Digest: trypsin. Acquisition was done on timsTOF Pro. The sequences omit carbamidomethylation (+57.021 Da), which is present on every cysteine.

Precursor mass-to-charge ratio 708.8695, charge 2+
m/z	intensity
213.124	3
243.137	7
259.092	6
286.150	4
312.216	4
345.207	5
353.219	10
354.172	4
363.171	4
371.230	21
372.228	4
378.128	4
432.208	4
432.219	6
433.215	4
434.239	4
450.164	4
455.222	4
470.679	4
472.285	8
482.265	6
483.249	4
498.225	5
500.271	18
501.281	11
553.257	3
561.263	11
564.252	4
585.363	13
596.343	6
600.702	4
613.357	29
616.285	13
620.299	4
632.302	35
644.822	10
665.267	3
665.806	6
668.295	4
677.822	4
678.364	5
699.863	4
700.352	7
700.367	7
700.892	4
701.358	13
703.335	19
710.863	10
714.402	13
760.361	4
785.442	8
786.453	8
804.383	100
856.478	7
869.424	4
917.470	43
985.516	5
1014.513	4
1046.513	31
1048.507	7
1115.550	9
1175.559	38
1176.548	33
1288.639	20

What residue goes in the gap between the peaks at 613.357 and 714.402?
The difference is 101.045, which corresponds to threonine (T), residue mass 101.048.

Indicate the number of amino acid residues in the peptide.
A total of 12 residues.

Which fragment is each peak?
y3 (432.219), y4 (561.263), y5 (632.302), y6 (703.335), y7 (804.383), y8 (917.470), y9 (1046.513), y10 (1175.559), y11 (1288.639), y11^2+ (644.822), b3 (371.230), b4 (500.271), b5 (613.357), b6 (714.402), b7 (785.442), b8 (856.478), b9 (985.516), y2-17 (286.150), b3-18 (353.219), b4-18 (482.265), b4-17 (483.249), a5 (585.363), precursor-18^2+ (699.863), precursor-17^2+ (700.352), int. EE (259.092)

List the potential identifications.
* KLEEITAAEEQR, 99%